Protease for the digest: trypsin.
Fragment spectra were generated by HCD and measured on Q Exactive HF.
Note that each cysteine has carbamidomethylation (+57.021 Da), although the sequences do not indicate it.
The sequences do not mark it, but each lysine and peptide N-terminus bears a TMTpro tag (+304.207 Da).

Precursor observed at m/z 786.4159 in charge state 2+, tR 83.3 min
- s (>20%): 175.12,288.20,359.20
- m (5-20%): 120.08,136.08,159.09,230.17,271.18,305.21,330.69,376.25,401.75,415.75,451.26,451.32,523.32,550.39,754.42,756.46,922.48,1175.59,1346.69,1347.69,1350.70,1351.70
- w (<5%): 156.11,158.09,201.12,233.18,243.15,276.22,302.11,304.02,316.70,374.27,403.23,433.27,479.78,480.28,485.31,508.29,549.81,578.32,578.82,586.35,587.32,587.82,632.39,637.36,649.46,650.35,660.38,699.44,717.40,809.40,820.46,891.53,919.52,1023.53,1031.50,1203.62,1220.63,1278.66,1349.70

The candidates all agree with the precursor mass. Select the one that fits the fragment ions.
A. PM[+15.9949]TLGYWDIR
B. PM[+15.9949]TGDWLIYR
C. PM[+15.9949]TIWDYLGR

PM[+15.9949]TLGYWDIR, choice A. b and y ions matched: 8 for A, 5 for B and 6 for C.

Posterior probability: 0.99
Marked peaks:
136.08 → immonium Y
158.09 → y1-17
159.09 → immonium W
175.12 → y1
271.18 → y2-17
288.20 → y2
305.21 → intact tag
374.27 → a1
403.23 → y3
485.31 → b2-64
586.35 → b3-64
650.35 → b3
699.44 → b4-64
754.42 → parent-64^2
756.46 → b5-64
809.40 → y6
820.46 → b5
919.52 → b6-64
922.48 → y7
1023.53 → y8
1220.63 → b8-64